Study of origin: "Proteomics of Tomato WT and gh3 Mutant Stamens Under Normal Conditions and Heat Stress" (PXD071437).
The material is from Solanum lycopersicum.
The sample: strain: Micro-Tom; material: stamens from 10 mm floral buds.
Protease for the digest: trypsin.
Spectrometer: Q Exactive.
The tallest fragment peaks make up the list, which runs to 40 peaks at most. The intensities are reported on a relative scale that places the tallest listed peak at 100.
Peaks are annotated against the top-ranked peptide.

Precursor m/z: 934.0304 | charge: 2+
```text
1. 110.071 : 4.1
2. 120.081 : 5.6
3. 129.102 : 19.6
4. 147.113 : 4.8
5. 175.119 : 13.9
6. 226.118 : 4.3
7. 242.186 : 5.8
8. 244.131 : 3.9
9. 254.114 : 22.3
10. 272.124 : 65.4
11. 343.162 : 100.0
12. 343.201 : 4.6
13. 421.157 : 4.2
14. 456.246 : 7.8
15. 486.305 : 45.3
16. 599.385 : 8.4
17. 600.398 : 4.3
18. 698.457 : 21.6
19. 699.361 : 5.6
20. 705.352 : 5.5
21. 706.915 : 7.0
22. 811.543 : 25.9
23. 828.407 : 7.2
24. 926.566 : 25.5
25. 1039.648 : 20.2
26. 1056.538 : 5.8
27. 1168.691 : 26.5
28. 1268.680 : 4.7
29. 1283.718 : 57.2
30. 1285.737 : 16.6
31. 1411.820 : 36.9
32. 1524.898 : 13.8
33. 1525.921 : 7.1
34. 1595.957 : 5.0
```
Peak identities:
343.162 → b4
272.124 → b3
1283.718 → y11
486.305 → y4
1411.820 → y12
1168.691 → y10
811.543 → y7
926.566 → y8
254.114 → b3-H2O
698.457 → y6
1039.648 → y9
175.119 → y1
1524.898 → y13
599.385 → y5
456.246 → b5
828.407 → b8
1056.538 → b10
242.186 → internal LK
699.361 → b7
1595.957 → y14
1268.680 → b12
343.201 → internal SAAL
244.131 → a3
Likeliest peptide: (ac)-ASAALKDELDIVIPTIR [very strong]
PTMs: acetylation on the N-terminus; Monoisotopic mass: 1866.0462 Da; Mass error: +0.0 ppm; Bonds covered: 12 of 16; Source protein: UDP-arabinopyranose mutase (LOC101252141, A0A3Q7FL29); Organism: Solanum lycopersicum; Precursor neutral mass: 1866.046 Da; Stretches of unproven order: A1-A3, P14-I16